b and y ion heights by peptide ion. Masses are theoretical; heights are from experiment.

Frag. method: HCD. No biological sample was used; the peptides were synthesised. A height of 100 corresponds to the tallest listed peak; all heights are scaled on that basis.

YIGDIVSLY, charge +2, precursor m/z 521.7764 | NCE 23
MZ=182.081|INT=100 = y1
MZ=295.165|INT=41 = y2
MZ=661.356|INT=14 = b6
MZ=748.388|INT=10 = b7
MZ=861.472|INT=27 = b8

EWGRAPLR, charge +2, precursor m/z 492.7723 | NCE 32
MZ=175.119|INT=63 = y1
MZ=288.203|INT=3 = y2
MZ=306.701|INT=2 = y5^2+
MZ=316.129|INT=3 = b2
MZ=335.211|INT=6 = y6^2+
MZ=373.151|INT=2 = b3
MZ=385.256|INT=21 = y3
MZ=428.251|INT=100 = y7^2+
MZ=456.293|INT=28 = y4
MZ=529.252|INT=8 = b4
MZ=600.289|INT=5 = b5
MZ=669.415|INT=2 = y6
MZ=810.426|INT=28 = b7

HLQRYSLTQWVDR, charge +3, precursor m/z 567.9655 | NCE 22
MZ=175.119|INT=38 = y1
MZ=251.150|INT=39 = b2
MZ=393.206|INT=7 = b6^2+
MZ=449.748|INT=25 = b7^2+
MZ=500.272|INT=26 = b8^2+
MZ=564.301|INT=40 = b9^2+
MZ=575.294|INT=28 = y4
MZ=657.341|INT=9 = b10^2+
MZ=703.352|INT=11 = y5
MZ=726.373|INT=100 = y11^2+
MZ=764.389|INT=72 = b12^2+
MZ=782.915|INT=70 = y12^2+
MZ=804.400|INT=13 = y6

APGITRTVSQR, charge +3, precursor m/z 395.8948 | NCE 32
MZ=169.097|INT=2 = b2
MZ=175.119|INT=6 = y1
MZ=195.608|INT=1 = y3^2+
MZ=226.119|INT=1 = b3
MZ=303.178|INT=1 = y2
MZ=373.717|INT=1 = y6^2+
MZ=390.210|INT=3 = y3
MZ=424.241|INT=7 = y7^2+
MZ=480.783|INT=10 = y8^2+
MZ=489.278|INT=2 = y4
MZ=509.294|INT=100 = y9^2+
MZ=557.820|INT=18 = y10^2+
MZ=590.326|INT=4 = y5
MZ=697.399|INT=1 = b7
MZ=746.427|INT=1 = y6

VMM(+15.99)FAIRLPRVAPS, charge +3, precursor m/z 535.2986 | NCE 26
MZ=106.050|INT=5 = y1
MZ=203.103|INT=8 = y2
MZ=231.116|INT=2 = b2
MZ=378.152|INT=6 = b3
MZ=433.225|INT=1 = b7^2+
MZ=448.277|INT=3 = y8^2+
MZ=504.819|INT=3 = y9^2+
MZ=540.338|INT=17 = y10^2+
MZ=613.872|INT=45 = y11^2+
MZ=616.344|INT=1 = b10^2+
MZ=626.362|INT=4 = y6
MZ=687.390|INT=26 = y12^2+
MZ=701.396|INT=15 = b12^2+
MZ=749.923|INT=2 = b13^2+
MZ=752.910|INT=100 = y13^2+

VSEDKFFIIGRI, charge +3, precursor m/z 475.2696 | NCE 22
MZ=132.102|INT=1 = y1
MZ=187.108|INT=11 = b2
MZ=229.658|INT=6 = y4^2+
MZ=280.140|INT=1 = b5^2+
MZ=286.200|INT=3 = y5^2+
MZ=288.203|INT=1 = y2
MZ=316.150|INT=1 = b3
MZ=345.224|INT=18 = y3
MZ=353.674|INT=1 = b6^2+
MZ=359.734|INT=1 = y6^2+
MZ=427.208|INT=3 = b7^2+
MZ=431.177|INT=1 = b4
MZ=433.268|INT=1 = y7^2+
MZ=458.309|INT=35 = y4
MZ=483.750|INT=3 = b8^2+
MZ=497.316|INT=2 = y8^2+
MZ=540.292|INT=1 = b9^2+
MZ=554.829|INT=7 = y9^2+
MZ=559.272|INT=1 = b5
MZ=571.393|INT=11 = y5
MZ=619.351|INT=33 = y10^2+
MZ=646.854|INT=1 = b11^2+
MZ=662.867|INT=100 = y11^2+
MZ=706.341|INT=3 = b6
MZ=718.461|INT=4 = y6
MZ=853.409|INT=11 = b7
MZ=865.529|INT=3 = y7
MZ=966.493|INT=5 = b8
MZ=1108.651|INT=1 = y9

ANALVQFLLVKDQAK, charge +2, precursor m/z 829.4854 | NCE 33
MZ=147.113|INT=6 = y1
MZ=186.087|INT=36 = b2
MZ=218.150|INT=6 = y2
MZ=257.124|INT=100 = b3
MZ=346.208|INT=6 = y3
MZ=370.208|INT=38 = b4
MZ=461.235|INT=16 = y4
MZ=469.277|INT=11 = b5
MZ=531.321|INT=2 = y9^2+
MZ=589.330|INT=36 = y5
MZ=595.351|INT=4 = y10^2+
MZ=597.336|INT=4 = b6
MZ=644.885|INT=7 = y11^2+
MZ=688.399|INT=24 = y6
MZ=701.427|INT=6 = y12^2+
MZ=736.945|INT=5 = y13^2+
MZ=744.404|INT=4 = b7
MZ=793.967|INT=2 = y14^2+
MZ=801.483|INT=27 = y7
MZ=857.488|INT=3 = b8
MZ=914.567|INT=27 = y8
MZ=970.572|INT=1 = b9
MZ=1061.635|INT=32 = y9
MZ=1069.641|INT=1 = b10
MZ=1189.694|INT=32 = y10
MZ=1288.762|INT=27 = y11
MZ=1312.762|INT=2 = b12
MZ=1401.846|INT=5 = y12
MZ=1440.821|INT=1 = b13
MZ=1472.884|INT=2 = y13
MZ=1511.858|INT=1 = b14

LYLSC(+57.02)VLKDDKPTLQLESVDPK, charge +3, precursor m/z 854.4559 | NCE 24
MZ=147.113|INT=4 = y1
MZ=244.166|INT=100 = y2
MZ=277.155|INT=11 = b2
MZ=390.239|INT=3 = b3
MZ=545.293|INT=2 = y5
MZ=613.835|INT=11 = y11^2+
MZ=668.352|INT=6 = b11^2+
MZ=674.336|INT=5 = y6
MZ=735.396|INT=6 = y13^2+
MZ=787.420|INT=3 = y7
MZ=823.945|INT=4 = b14^2+
MZ=849.454|INT=9 = b7
MZ=913.499|INT=9 = y16^2+
MZ=915.478|INT=5 = y8
MZ=1009.037|INT=4 = b17^2+
MZ=1086.564|INT=7 = y19^2+
MZ=1092.576|INT=4 = b9
MZ=1129.610|INT=3 = y10
MZ=1143.106|INT=8 = y20^2+
MZ=1159.601|INT=73 = b20^2+
MZ=1207.603|INT=4 = b10
MZ=1226.663|INT=6 = y11
MZ=1335.698|INT=6 = b11

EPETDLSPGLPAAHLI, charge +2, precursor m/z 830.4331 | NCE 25
MZ=132.102|INT=1 = y1
MZ=227.103|INT=3 = b2
MZ=245.186|INT=1 = y2
MZ=356.145|INT=2 = b3
MZ=382.245|INT=9 = y3
MZ=444.769|INT=3 = y9^2+
MZ=453.282|INT=4 = y4
MZ=457.193|INT=2 = b4
MZ=488.285|INT=1 = y10^2+
MZ=524.319|INT=2 = y5
MZ=572.220|INT=4 = b5
MZ=621.372|INT=64 = y6
MZ=652.864|INT=1 = y13^2+
MZ=685.304|INT=8 = b6
MZ=708.344|INT=7 = b14^2+
MZ=717.385|INT=1 = y14^2+
MZ=734.456|INT=3 = y7
MZ=764.886|INT=6 = b15^2+
MZ=765.912|INT=4 = y15^2+
MZ=772.336|INT=12 = b7
MZ=791.477|INT=7 = y8
MZ=888.530|INT=100 = y9
MZ=926.410|INT=1 = b9
MZ=975.562|INT=38 = y10
MZ=1039.494|INT=5 = b10
MZ=1088.646|INT=10 = y11
MZ=1203.673|INT=7 = y12
MZ=1278.621|INT=1 = b13
MZ=1304.721|INT=5 = y13
MZ=1433.763|INT=2 = y14

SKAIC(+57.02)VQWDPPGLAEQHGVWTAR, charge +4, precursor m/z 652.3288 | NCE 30
MZ=175.119|INT=3 = y1
MZ=216.134|INT=4 = b2
MZ=280.647|INT=2 = b5^2+
MZ=287.171|INT=2 = b3
MZ=330.181|INT=2 = b6^2+
MZ=347.204|INT=2 = y3
MZ=400.255|INT=9 = b4
MZ=413.720|INT=2 = y7^2+
MZ=474.581|INT=12 = y13^3+
MZ=487.250|INT=2 = b8^2+
MZ=506.932|INT=69 = y14^3+
MZ=533.283|INT=6 = y4
MZ=542.270|INT=2 = y9^2+
MZ=544.763|INT=2 = b9^2+
MZ=545.274|INT=2 = y15^3+
MZ=560.286|INT=8 = b5
MZ=577.789|INT=3 = y10^2+
MZ=632.352|INT=3 = y5
MZ=634.331|INT=4 = y11^2+
MZ=659.354|INT=10 = b6
MZ=662.841|INT=10 = y12^2+
MZ=689.373|INT=9 = y6
MZ=711.368|INT=58 = y13^2+
MZ=759.894|INT=100 = y14^2+
MZ=787.413|INT=15 = b7
MZ=817.408|INT=5 = y15^2+
MZ=826.432|INT=5 = y7
MZ=910.447|INT=3 = y16^2+
MZ=954.490|INT=3 = y8
MZ=959.467|INT=2 = b17^2+
MZ=973.492|INT=2 = b8
MZ=974.477|INT=1 = y17^2+
MZ=1083.533|INT=2 = y9
MZ=1088.519|INT=15 = b9
MZ=1421.728|INT=1 = y13

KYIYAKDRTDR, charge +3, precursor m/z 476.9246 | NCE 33
MZ=175.119|INT=24 = y1
MZ=274.151|INT=9 = y4^2+
MZ=292.166|INT=2 = b2
MZ=391.194|INT=3 = y3
MZ=395.712|INT=3 = y6^2+
MZ=405.250|INT=1 = b3
MZ=431.230|INT=7 = y7^2+
MZ=512.762|INT=38 = y8^2+
MZ=547.295|INT=4 = y4
MZ=569.304|INT=72 = y9^2+
MZ=570.314|INT=8 = b9^2+
MZ=627.828|INT=1 = b10^2+
MZ=650.836|INT=100 = y10^2+

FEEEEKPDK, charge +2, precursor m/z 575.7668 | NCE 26
MZ=147.113|INT=10 = y1
MZ=262.140|INT=3 = y2
MZ=277.118|INT=72 = b2
MZ=359.193|INT=27 = y3
MZ=406.161|INT=13 = b3
MZ=437.711|INT=22 = y7^2+
MZ=487.287|INT=17 = y4
MZ=502.233|INT=24 = y8^2+
MZ=535.203|INT=8 = b4
MZ=616.330|INT=18 = y5
MZ=664.246|INT=10 = b5
MZ=745.373|INT=25 = y6
MZ=792.341|INT=4 = b6
MZ=874.415|INT=100 = y7
MZ=889.394|INT=1 = b7
MZ=1003.458|INT=16 = y8
MZ=1004.421|INT=18 = b8

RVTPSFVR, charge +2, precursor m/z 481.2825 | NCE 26
MZ=175.119|INT=100 = y1
MZ=274.187|INT=3 = y2
MZ=357.224|INT=11 = b3
MZ=508.288|INT=4 = y4
MZ=541.309|INT=17 = b5
MZ=605.341|INT=23 = y5
MZ=688.378|INT=66 = b6
MZ=706.388|INT=26 = y6
MZ=787.446|INT=68 = b7
MZ=805.457|INT=50 = y7